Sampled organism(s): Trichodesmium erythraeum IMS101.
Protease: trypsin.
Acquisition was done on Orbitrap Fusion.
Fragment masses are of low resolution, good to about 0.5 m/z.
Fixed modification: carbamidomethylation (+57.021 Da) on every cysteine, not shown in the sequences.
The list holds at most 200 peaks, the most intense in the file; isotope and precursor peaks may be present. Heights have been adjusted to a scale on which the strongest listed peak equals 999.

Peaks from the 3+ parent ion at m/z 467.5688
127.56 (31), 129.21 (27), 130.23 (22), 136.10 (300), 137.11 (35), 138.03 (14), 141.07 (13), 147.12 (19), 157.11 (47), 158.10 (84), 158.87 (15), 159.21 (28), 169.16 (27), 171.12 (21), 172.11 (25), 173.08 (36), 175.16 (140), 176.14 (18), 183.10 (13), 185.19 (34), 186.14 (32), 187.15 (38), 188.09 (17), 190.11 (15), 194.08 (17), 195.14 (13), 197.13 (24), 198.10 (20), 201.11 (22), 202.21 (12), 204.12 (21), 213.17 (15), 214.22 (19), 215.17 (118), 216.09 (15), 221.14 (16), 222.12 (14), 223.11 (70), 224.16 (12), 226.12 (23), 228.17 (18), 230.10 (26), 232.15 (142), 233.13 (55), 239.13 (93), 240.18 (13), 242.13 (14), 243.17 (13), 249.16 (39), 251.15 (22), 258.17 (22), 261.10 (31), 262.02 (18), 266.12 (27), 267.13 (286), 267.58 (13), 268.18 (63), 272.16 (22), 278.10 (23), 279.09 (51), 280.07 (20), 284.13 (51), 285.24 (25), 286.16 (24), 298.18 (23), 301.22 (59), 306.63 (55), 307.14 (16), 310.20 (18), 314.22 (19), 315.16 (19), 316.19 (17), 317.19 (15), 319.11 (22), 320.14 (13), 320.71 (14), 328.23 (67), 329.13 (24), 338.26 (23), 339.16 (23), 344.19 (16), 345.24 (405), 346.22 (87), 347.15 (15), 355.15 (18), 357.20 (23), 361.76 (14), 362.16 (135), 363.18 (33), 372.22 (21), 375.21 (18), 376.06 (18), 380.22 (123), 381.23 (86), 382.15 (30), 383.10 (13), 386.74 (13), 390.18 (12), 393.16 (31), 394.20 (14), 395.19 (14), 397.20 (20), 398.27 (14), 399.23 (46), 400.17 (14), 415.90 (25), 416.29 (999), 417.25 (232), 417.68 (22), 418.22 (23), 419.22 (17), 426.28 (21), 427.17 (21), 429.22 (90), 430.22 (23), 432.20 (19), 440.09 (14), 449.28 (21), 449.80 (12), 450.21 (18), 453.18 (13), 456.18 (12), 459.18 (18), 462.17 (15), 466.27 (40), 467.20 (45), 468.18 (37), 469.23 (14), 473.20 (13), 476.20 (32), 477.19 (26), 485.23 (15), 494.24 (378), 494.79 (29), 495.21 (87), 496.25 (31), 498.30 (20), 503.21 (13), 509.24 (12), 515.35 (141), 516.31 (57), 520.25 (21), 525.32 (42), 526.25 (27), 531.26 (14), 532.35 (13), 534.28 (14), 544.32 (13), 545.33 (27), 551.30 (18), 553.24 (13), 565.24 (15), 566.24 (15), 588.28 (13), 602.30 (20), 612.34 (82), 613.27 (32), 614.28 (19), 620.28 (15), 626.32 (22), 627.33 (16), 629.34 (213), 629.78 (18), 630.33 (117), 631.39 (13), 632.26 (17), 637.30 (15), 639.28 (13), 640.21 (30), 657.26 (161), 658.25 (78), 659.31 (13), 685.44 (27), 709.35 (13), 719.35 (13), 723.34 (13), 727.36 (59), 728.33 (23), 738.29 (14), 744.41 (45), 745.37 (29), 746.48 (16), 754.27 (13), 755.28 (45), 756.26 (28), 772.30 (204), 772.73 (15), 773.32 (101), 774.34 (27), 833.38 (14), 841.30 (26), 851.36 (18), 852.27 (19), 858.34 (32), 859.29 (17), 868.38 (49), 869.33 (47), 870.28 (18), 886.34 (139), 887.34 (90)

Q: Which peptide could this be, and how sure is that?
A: HELNYDNVALGR
Reliability: 99%
Close rivals: none in contention

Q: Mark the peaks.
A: 136.10 Y immonium, 158.10 y1-NH3, 175.16 y1, 215.17 y2-NH3, 232.15 y2, 239.13 a2, 267.13 b2, 345.24 y3, 362.16 b3-H2O, 363.18 b3-H2O isotope, 380.22 b3, 416.29 y4, 417.25 y4 isotope, 494.24 b4, 515.35 y5, 516.31 y5 isotope, 612.34 y6-NH3, 613.27 y6-NH3 isotope, 629.34 y6, 657.26 b5, 658.25 b5 isotope, 744.41 y7, 772.30 b6, 886.34 b7, 887.34 b7 isotope

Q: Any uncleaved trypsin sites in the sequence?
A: No site was missed.

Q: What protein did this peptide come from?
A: NAD(P)H-quinone oxidoreductase subunit I (ndhI, Q115G6), residues 133 to 144.